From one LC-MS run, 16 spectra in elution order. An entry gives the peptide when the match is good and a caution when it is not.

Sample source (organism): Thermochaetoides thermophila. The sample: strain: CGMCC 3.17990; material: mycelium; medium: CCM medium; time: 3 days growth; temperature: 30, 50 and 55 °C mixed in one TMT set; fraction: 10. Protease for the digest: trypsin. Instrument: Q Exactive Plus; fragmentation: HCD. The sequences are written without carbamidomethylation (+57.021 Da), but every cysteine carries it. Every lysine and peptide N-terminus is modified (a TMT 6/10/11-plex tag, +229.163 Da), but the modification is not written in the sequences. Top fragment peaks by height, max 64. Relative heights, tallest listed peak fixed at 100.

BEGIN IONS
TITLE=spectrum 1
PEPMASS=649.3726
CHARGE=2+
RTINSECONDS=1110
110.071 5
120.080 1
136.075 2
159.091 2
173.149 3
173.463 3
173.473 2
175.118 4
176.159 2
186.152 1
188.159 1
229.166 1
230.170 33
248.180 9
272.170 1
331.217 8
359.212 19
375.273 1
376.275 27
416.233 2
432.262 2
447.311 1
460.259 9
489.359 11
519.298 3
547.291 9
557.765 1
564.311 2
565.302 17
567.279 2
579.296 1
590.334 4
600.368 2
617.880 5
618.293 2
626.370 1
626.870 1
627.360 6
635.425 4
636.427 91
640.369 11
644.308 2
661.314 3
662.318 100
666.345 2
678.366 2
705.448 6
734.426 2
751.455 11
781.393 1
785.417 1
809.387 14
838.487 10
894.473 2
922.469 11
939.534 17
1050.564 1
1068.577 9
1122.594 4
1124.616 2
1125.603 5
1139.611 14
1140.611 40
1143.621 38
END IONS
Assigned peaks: {"imm F": 120.080, "intact tag": 230.170, "a1": 331.217, "b1": 359.212, "y1": 376.275, "a2": 432.262, "b2": 460.259, "y2": 489.359, "a3": 519.298, "b3": 547.291, "y3": 636.427, "p-H2O++": 640.369, "b4-H2O": 644.308, "b4": 662.318, "y4-NH3": 734.426, "y4": 751.455, "a5": 781.393, "b5": 809.387, "y5": 838.487, "a6": 894.473, "b6": 922.469, "y6": 939.534}
Top hit: ETSN(+0.98)FIK
Reliability: 0.99
PTMs: deamidation on N4 | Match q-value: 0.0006 | Measured neutral mass: 1296.731 Da

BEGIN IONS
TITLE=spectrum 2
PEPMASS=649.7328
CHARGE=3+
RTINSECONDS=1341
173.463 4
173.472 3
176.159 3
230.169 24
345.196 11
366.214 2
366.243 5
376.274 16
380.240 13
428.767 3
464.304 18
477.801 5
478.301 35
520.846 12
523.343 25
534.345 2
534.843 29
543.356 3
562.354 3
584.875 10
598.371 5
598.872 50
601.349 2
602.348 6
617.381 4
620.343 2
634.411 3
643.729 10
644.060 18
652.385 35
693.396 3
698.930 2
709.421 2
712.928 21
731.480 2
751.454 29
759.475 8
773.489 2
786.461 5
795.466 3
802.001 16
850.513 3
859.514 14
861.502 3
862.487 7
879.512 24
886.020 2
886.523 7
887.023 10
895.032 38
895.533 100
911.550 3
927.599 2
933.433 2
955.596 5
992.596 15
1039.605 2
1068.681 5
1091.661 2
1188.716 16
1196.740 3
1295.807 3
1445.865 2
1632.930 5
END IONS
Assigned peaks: {"intact tag": 230.169, "b1": 345.196, "y1": 376.274, "b3++": 380.240, "b4++": 428.767, "b5++": 478.301, "y2": 523.343, "b6++": 534.843, "b7++": 598.872, "p-H2O+++": 643.729, "p-NH3+++": 644.060, "y3": 652.385, "b9++": 712.928, "a3": 731.480, "y4": 751.454, "b3": 759.475, "y9++": 773.489, "b10++": 786.461, "y10++": 802.001, "y5-H2O": 861.502, "y5-NH3": 862.487, "y5": 879.512, "a5": 927.599, "b5": 955.596, "y6": 992.596, "b6": 1068.681, "y7": 1091.661, "y8": 1188.716, "b7": 1196.740, "b8": 1295.807}
Top hit: N(+0.98)GKPVIQVEFK
Reliability: 0.99
PTMs: deamidation on N1 | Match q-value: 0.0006 | Measured neutral mass: 1946.177 Da

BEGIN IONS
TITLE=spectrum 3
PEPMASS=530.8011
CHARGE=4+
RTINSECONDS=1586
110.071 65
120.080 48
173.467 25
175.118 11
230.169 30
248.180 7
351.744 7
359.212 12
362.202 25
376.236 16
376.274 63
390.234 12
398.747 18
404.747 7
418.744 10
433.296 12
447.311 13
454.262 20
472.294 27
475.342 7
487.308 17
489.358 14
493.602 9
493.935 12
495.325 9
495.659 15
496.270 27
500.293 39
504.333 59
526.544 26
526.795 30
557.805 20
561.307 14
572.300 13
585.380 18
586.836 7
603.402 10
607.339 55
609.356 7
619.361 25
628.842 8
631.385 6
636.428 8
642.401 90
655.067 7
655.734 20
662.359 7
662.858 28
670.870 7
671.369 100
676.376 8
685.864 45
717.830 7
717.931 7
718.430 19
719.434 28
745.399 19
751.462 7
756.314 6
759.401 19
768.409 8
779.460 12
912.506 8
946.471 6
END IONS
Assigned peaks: {"imm H": 110.071, "imm F": 120.080, "intact tag": 230.169, "b1": 359.212, "y1": 376.274, "b5++": 390.234, "b6++": 454.262, "b2": 472.294, "y2-NH3": 487.308, "y10+++": 493.602, "y10+++ isotope": 493.935, "y2": 504.333, "p-NH3++++": 526.544, "p-NH3++++ isotope": 526.795, "y7++": 557.805, "b8++": 572.300, "b3": 585.380, "y3": 603.402, "y8++": 607.339, "b9++": 628.842, "b4": 642.401, "y9-H2O++": 662.359, "y9-NH3++": 662.858, "y9++": 671.369, "b10++": 685.864, "a5": 751.462, "b11++": 759.401, "y11++": 768.409, "b5": 779.460}
Top hit: ELLGHQVDLNFVQK and a sodium ion in place of a proton (+21.982 Da), position not fixed by the fragments
Reliability: 0.90
Measured neutral mass: 2119.175 Da

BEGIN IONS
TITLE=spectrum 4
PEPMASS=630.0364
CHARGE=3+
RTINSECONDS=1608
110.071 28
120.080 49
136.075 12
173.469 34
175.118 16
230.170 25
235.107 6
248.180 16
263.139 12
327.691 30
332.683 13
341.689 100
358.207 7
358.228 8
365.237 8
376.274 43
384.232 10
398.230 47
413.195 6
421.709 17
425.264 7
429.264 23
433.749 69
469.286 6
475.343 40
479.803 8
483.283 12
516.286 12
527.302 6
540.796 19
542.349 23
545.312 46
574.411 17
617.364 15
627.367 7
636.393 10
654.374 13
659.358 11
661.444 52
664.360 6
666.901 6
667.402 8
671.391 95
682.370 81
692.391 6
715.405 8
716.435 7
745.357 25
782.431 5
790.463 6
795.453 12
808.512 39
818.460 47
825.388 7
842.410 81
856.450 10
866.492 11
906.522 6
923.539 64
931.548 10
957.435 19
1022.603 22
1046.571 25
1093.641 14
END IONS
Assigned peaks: {"imm H": 110.071, "imm F": 120.080, "intact tag": 230.170, "internal-FS": 235.107, "b4-H2O++": 332.683, "b4++": 341.689, "y1": 376.274, "b5++": 398.230, "b6++": 433.749, "y2": 475.343, "b7++": 483.283, "b3-H2O": 527.302, "b8++": 540.796, "b3": 545.312, "y3": 574.411, "a4": 654.374, "y4": 661.444, "b4-H2O": 664.360, "b4": 682.370, "b5": 795.453, "y5": 808.512, "b6": 866.492, "y6": 923.539, "y7": 1022.603, "y8": 1093.641}
Top hit: DLSHIAVN(+0.98)FSVVK
Reliability: 0.99
PTMs: deamidation on N8 | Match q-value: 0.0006 | Measured neutral mass: 1887.087 Da

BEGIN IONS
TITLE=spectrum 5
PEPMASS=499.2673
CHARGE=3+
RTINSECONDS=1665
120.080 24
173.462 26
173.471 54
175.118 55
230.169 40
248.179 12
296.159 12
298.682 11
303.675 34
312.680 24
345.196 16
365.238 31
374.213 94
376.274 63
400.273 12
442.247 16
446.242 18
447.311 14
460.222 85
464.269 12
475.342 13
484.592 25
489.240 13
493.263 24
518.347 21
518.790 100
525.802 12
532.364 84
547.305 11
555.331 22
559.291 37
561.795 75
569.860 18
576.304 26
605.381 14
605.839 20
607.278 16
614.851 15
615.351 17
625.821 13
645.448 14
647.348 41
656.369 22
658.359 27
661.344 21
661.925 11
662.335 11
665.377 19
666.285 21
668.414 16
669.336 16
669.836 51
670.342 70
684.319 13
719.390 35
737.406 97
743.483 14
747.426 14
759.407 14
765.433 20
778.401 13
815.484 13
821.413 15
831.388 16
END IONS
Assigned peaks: {"y1": 175.118, "intact tag": 230.169, "b1": 345.196, "y4": 374.213, "b2": 460.222, "p-H2O+++": 493.263, "y10++": 518.790, "b3": 559.291, "y11++": 576.304, "y6-NH3": 607.278, "b4": 658.359, "b5": 759.407, "y8-NH3": 821.413}
Top hit: DDVVTLLDAGAR with a sodium ion in place of a proton (+21.982 Da) (unlocalised)
Reliability: 0.90
Measured neutral mass: 1494.780 Da

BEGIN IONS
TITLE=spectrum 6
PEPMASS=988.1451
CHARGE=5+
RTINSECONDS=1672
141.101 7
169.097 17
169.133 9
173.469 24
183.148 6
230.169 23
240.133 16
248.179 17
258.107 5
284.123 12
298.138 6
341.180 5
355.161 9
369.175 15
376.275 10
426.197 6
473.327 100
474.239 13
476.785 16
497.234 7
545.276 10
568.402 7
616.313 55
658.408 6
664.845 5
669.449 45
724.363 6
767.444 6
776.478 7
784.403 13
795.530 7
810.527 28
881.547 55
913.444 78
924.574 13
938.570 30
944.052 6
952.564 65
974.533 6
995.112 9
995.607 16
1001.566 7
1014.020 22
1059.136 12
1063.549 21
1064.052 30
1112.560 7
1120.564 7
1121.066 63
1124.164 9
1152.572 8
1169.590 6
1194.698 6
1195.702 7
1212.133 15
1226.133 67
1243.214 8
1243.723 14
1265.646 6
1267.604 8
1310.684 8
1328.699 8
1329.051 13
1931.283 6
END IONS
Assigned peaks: {"internal-AP-CO": 141.101, "internal-AP": 169.097, "intact tag": 230.169, "internal-AAP": 240.133, "internal-DAA": 258.107, "internal-EPG": 284.123, "internal-PAE": 298.138, "internal-DAAP": 355.161, "internal-APAE": 369.175, "y1": 376.275, "internal-PAAEG": 426.197, "y2": 473.327, "b2": 474.239, "y7++": 476.785, "internal-PAAEGA": 497.234, "b3": 545.276, "internal-PIK": 568.402, "b4": 616.313, "y4": 669.449, "y10++": 776.478, "b6": 784.403, "internal-PIKLE": 810.527, "y12++": 881.547, "b7": 913.444, "y13++": 938.570, "y7": 952.564, "y14++": 995.112, "y14++ isotope": 995.607, "b16++": 1014.020, "y16++": 1059.136, "b17++": 1063.549, "b17++ isotope": 1064.052, "b18-NH3++": 1112.560, "b18++": 1121.066, "b10": 1152.572, "b19++": 1169.590, "y9": 1194.698, "y9 isotope": 1195.702, "b20++": 1226.133, "y20++": 1243.214, "y20++ isotope": 1243.723, "b21-H2O++": 1265.646, "b11": 1267.604}
Top hit: EDAAPAEPAADSSEVKVDPLPAAEGALNPIKLEPGEPVPK at M+1
Reliability: 0.99
PTMs: only the fixed ones | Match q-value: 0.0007 | Measured neutral mass: 4935.689 Da (M+1 peak)

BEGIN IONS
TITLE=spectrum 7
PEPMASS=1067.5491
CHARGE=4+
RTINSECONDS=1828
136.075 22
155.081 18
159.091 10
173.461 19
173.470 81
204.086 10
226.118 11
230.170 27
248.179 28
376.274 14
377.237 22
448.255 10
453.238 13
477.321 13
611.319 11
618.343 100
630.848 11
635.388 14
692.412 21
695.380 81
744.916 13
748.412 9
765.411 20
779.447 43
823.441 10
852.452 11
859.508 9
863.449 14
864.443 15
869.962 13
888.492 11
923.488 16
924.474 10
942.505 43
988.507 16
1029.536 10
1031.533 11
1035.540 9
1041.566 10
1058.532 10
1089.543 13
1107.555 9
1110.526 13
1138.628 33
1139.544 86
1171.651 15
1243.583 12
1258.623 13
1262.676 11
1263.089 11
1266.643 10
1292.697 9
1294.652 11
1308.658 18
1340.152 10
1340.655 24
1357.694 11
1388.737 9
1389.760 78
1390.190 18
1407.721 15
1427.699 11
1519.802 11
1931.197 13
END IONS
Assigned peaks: {"imm Y": 136.075, "internal-PG": 155.081, "internal-PGA": 226.118, "intact tag": 230.170, "y1": 376.274, "b1": 377.237, "internal-PGPPV": 448.255, "y2": 477.321, "internal-PGPPVY": 611.319, "y10++": 618.343, "y4": 635.388, "y5": 692.412, "y12++": 695.380, "y13++": 744.916, "b5": 765.411, "y6": 779.447, "b6": 852.452, "b7": 923.488, "y7": 942.505, "b18++": 1035.540, "y8": 1041.566, "y9": 1138.628, "b9": 1139.544, "b22++": 1258.623, "y11": 1292.697, "b23++": 1340.152, "b23++ isotope": 1340.655, "y12": 1389.760, "b13": 1519.802}
Top hit: FPGAYSATDPGILVNIHSAM(+15.99)NNYVVPGPPVYSGGTTK at M+1
Reliability: 0.60
Alternatives: FPGAYSATDPGILVNIHSAM(+15.99)N(+0.98)NYVVPGPPVYSGGTTK (0.10); FPGAYSATDPGILVNIHSAM(+15.99)NN(+0.98)YVVPGPPVYSGGTTK (0.10)
Measured neutral mass: 4266.167 Da (M+1 peak)

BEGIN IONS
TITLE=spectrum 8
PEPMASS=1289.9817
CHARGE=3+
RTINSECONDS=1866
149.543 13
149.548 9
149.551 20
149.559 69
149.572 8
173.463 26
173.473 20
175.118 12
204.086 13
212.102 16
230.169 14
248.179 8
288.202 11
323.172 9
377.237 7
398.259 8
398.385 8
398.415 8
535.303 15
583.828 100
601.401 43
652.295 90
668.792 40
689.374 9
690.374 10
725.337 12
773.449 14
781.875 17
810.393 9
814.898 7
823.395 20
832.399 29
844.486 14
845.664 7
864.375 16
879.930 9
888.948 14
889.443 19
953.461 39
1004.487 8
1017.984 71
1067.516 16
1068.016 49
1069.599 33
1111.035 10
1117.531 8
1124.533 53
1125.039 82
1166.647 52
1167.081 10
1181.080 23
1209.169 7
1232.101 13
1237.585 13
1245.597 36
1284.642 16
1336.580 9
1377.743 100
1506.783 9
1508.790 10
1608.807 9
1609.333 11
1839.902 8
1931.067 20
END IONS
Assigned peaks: {"y1": 175.118, "internal-PN": 212.102, "intact tag": 230.169, "y2": 288.202, "internal-PPQ": 323.172, "b1": 377.237, "y10++": 535.303, "y11++": 583.828, "y5": 601.401, "b3": 652.295, "b9++": 668.792, "y13++": 689.374, "b10++": 725.337, "y7": 773.449, "b11++": 781.875, "b12-H2O++": 823.395, "b12++": 832.399, "y8": 844.486, "b5": 864.375, "b13-H2O++": 879.930, "b13++": 888.948, "b13++ isotope": 889.443, "b14++": 953.461, "b15++": 1017.984, "b16++": 1067.516, "b16++ isotope": 1068.016, "y10": 1069.599, "b17++": 1124.533, "b17++ isotope": 1125.039, "y11": 1166.647, "b18++": 1181.080, "b19++": 1245.597, "b9": 1336.580, "y13": 1377.743, "y14": 1506.783}
Top hit: FCDPDRSNDLITIEEVNLEPNPPQAGDTLVIR at M+1
Reliability: 0.99
PTMs: only the fixed ones | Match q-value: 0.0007 | Measured neutral mass: 3866.923 Da (M+1 peak)

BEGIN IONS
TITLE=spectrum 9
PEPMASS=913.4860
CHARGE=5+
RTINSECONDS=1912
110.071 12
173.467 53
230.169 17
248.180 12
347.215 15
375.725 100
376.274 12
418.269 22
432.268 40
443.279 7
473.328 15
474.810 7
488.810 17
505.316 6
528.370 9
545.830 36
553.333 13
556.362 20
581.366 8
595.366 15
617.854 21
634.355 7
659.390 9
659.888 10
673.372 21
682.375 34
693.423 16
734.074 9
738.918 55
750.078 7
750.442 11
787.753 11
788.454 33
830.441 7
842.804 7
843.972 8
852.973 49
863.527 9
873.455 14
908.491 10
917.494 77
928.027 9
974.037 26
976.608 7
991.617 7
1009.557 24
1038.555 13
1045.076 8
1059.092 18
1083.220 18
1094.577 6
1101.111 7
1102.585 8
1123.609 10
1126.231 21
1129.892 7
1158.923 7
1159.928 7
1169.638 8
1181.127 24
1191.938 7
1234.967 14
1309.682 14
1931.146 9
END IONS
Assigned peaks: {"imm H": 110.071, "intact tag": 230.169, "y1": 376.274, "y2": 505.316, "b8++": 545.830, "y5++": 553.333, "y6++": 617.854, "y3": 634.355, "y7-H2O++": 673.372, "y7++": 682.375, "y8++": 738.918, "y9++": 788.454, "y10-H2O++": 843.972, "y10++": 852.973, "y11-H2O++": 908.491, "y11++": 917.494, "y12++": 974.037, "y4": 991.617, "y13++": 1038.555, "y14++": 1102.585}
Top hit: ARVNIHGILNVESGYYVEDQEIEEVIEENKEEK at M+1
Reliability: 0.90
Alternatives: ARVNIHGILN(+0.98)VESGYYVEDQEIEEVIEENKEEK (0.05)
Either deamidation, or the instrument picked a heavier isotope.
PTMs: only the fixed ones | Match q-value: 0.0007 | Measured neutral mass: 4562.394 Da (M+1 peak)

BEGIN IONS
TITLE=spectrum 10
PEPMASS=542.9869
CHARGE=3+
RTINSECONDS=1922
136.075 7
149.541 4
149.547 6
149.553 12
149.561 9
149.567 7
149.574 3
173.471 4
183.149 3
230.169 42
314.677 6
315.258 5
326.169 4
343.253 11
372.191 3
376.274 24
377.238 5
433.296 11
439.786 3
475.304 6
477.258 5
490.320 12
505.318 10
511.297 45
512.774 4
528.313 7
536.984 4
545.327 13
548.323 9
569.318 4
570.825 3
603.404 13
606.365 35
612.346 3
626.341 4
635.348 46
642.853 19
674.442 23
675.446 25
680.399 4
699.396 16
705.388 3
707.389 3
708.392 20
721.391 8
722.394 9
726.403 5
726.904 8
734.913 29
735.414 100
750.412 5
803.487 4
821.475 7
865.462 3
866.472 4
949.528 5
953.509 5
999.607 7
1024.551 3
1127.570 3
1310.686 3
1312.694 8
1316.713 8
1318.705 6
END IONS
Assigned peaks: {"intact tag": 230.169, "a1": 315.258, "b1": 343.253, "y4++": 372.191, "y1": 376.274, "y6++": 477.258, "b2": 490.320, "y2": 505.318, "y7++": 512.774, "p-H2O+++": 536.984, "y8++": 569.318, "b3": 603.404, "y3": 606.365, "y9++": 642.853, "b4": 674.442, "y6": 953.509, "y7": 1024.551}
Top hit: LFLAPLDTEK plus a sodium ion in place of a proton (+21.982 Da), site not determined
Reliability: 0.90
Measured neutral mass: 1625.939 Da

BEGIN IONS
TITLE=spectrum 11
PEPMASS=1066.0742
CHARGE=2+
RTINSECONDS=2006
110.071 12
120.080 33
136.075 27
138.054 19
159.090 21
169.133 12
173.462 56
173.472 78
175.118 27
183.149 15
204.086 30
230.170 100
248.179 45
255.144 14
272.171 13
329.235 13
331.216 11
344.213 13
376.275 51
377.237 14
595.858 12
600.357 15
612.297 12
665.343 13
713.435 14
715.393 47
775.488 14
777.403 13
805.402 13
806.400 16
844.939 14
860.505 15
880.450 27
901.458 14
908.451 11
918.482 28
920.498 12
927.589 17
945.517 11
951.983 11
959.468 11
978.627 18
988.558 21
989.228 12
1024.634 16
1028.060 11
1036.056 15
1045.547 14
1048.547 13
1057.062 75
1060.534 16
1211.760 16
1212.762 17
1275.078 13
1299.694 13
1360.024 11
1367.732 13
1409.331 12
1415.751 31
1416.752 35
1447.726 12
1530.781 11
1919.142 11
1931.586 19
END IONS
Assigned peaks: {"imm F": 120.080, "imm W": 159.090, "y1": 175.118, "intact tag": 230.170, "y2-NH3": 255.144, "y2": 272.171, "b1": 329.235, "b3": 600.357, "b4": 715.393, "b11++": 844.939, "b12++": 880.450, "b5": 901.458, "p-NH3++": 1057.062, "b8": 1299.694, "y11": 1415.751, "y11 isotope": 1416.752, "y12": 1530.781}
Top hit: VRDDWWVIFNQAVPR at M+1
Reliability: 0.99
PTMs: only the fixed ones | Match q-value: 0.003 | Measured neutral mass: 2130.134 Da (M+1 peak)

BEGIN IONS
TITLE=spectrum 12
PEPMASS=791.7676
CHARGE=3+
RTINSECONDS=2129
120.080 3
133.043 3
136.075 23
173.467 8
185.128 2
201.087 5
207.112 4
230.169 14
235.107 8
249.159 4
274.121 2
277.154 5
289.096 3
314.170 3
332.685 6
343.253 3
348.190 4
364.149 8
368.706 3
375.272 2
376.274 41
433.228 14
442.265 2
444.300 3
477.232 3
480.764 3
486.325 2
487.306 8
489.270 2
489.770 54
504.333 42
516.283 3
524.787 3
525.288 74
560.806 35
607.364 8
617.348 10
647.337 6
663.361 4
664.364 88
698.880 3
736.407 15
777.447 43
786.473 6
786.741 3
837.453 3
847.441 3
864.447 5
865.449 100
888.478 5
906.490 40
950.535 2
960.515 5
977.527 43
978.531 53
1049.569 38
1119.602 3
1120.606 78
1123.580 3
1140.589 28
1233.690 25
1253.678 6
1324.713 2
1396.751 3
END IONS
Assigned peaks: {"imm C(cam)": 133.043, "imm Y": 136.075, "internal-LA": 185.128, "internal-AE": 201.087, "internal-YA-CO": 207.112, "intact tag": 230.169, "internal-YA": 235.107, "internal-LY-CO": 249.159, "internal-LC": 274.121, "internal-LY": 277.154, "internal-CQ": 289.096, "internal-ELA": 314.170, "y3++": 332.685, "b1": 343.253, "internal-ALY": 348.190, "internal-YAE": 364.149, "y1": 376.274, "b2": 444.300, "internal-LYAE": 477.232, "y2-H2O": 486.325, "y2-NH3": 487.306, "y6++": 489.270, "y2": 504.333, "b3": 607.364, "y3-NH3": 647.337, "y3": 664.364, "b4": 736.407, "y4": 777.447, "a5": 837.453, "b5-H2O": 847.441, "b5": 865.449, "y5-H2O": 888.478, "y5": 906.490, "a6": 950.535, "b6-H2O": 960.515, "y6": 977.527, "b6": 978.531, "b7": 1049.569, "b8": 1120.606, "y7": 1140.589, "b9": 1233.690, "y8": 1253.678, "y9": 1324.713, "b10": 1396.751}
Top hit: LTYEELAALYAELCQK
Reliability: 0.90
PTMs: only the fixed ones | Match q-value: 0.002 | Measured neutral mass: 2372.281 Da

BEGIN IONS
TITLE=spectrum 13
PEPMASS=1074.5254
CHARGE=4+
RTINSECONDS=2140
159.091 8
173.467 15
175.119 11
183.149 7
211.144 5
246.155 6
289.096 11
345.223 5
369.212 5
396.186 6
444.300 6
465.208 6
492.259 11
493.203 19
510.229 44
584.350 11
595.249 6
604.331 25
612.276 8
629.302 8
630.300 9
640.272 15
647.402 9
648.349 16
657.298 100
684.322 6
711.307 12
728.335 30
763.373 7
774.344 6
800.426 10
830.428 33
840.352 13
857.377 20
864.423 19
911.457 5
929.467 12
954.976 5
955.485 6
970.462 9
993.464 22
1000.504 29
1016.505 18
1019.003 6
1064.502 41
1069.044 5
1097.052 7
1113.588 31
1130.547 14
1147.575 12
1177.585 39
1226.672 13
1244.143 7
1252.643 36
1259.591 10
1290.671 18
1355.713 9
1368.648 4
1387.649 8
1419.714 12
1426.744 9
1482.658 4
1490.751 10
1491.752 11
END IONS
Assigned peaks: {"imm W": 159.091, "y1": 175.119, "internal-PITG": 369.212, "b2": 444.300, "b3": 604.331, "y3": 647.402, "y8++": 684.322, "b5": 830.428, "y12++": 911.457, "y13++": 954.976, "y13++ isotope": 955.485, "b6": 1016.505, "y14++": 1019.003, "y16++": 1097.052, "b7": 1130.547, "y17++": 1147.575, "y19++": 1252.643, "b8": 1259.591, "b9": 1387.649, "y9": 1482.658}
Top hit: TLCPEWNEQCQLPITGVQSLLLDVCCWDKDR at M+3
Reliability: 0.50
Alternatives: TLCPEWNEQCQ(+0.98)LPITGVQSLLLDVCCWDKDR at M+2 (0.45)
Either deamidation, or the instrument picked a heavier isotope.
Measured neutral mass: 4294.072 Da (M+3 peak)

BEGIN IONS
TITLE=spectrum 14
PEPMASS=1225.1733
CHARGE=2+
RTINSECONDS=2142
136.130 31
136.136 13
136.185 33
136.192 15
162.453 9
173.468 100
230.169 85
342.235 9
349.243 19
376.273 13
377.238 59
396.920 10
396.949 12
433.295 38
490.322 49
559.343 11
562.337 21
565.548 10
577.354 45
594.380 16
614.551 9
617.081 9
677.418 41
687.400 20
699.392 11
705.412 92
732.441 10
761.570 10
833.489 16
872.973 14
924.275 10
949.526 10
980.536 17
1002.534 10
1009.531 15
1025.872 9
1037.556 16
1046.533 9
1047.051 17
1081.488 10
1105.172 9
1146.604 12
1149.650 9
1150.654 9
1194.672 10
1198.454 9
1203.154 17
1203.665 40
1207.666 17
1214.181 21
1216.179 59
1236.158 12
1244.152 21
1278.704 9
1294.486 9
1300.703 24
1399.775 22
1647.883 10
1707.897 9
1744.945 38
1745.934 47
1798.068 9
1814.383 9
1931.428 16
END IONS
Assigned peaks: none
Top hit: no peptide assigned
Measured neutral mass: 2448.332 Da

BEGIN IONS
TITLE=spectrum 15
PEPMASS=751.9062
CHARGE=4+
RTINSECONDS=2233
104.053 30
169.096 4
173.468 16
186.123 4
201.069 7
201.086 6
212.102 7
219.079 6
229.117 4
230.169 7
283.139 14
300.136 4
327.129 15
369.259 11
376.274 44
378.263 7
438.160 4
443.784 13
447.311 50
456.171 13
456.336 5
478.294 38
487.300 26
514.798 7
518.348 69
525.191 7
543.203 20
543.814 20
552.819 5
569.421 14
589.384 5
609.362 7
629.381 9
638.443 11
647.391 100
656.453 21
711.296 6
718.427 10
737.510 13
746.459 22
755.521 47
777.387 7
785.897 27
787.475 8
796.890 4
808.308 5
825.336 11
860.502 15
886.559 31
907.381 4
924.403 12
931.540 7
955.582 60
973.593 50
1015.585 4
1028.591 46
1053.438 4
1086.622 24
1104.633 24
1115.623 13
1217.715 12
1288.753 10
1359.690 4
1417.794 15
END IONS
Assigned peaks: {"imm M": 104.053, "internal-PA": 169.096, "internal-MS-H2O": 201.069, "internal-AE": 201.086, "internal-MS": 219.079, "internal-VE": 229.117, "intact tag": 230.169, "internal-PAN": 283.139, "y1": 376.274, "y2": 447.311, "b2": 456.336, "y8++": 514.798, "y3": 518.348, "b3": 569.421, "y4-H2O": 629.381, "b4-H2O": 638.443, "y4": 647.391, "b4": 656.453, "b5-H2O": 737.510, "y5": 746.459, "b5": 755.521, "y6": 860.502, "b6": 886.559, "y7": 931.540, "b7-H2O": 955.582, "b7": 973.593, "y8": 1028.591, "b8-H2O": 1086.622, "b8": 1104.633, "y9": 1115.623, "b9": 1217.715, "b10": 1288.753, "y11": 1359.690, "b11": 1417.794}
Top hit: ILISVMSMLAEP(+15.99)NDESPANVEAAK at M+1
Reliability: 0.90
PTMs: oxidation on P12 | Measured neutral mass: 3003.596 Da (M+1 peak)

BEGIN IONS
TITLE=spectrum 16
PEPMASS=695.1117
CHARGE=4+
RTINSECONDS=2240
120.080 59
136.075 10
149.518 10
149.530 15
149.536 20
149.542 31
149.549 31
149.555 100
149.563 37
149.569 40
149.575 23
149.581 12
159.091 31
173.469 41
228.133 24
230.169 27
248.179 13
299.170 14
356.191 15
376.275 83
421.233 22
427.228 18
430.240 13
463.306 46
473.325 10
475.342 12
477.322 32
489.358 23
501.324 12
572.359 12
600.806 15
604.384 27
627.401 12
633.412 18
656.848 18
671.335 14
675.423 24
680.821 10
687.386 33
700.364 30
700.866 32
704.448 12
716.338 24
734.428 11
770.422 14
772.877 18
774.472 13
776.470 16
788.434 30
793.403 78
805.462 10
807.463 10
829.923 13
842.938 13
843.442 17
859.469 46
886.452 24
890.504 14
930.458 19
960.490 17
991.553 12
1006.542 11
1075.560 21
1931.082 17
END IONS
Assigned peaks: {"imm F": 120.080, "imm W": 159.091, "intact tag": 230.169, "y1": 376.275, "a3": 473.325, "y2": 477.322, "b3": 501.324, "b4": 572.359, "y10++": 656.848, "b5": 687.386, "y11++": 700.364, "y11++ isotope": 700.866, "y4": 734.428, "b6-H2O": 770.422, "b6": 788.434, "y12++": 793.403, "y5": 805.462, "y13++": 842.938, "y13++ isotope": 843.442, "b7": 859.469, "y14++": 886.452, "b8": 1006.542, "b9-H2O": 1075.560}
Top hit: ATVADTAFSVWSSAVDIAEQTK plus a sodium ion in place of a proton (+21.982 Da), site not determined
Reliability: 0.90
Measured neutral mass: 2776.418 Da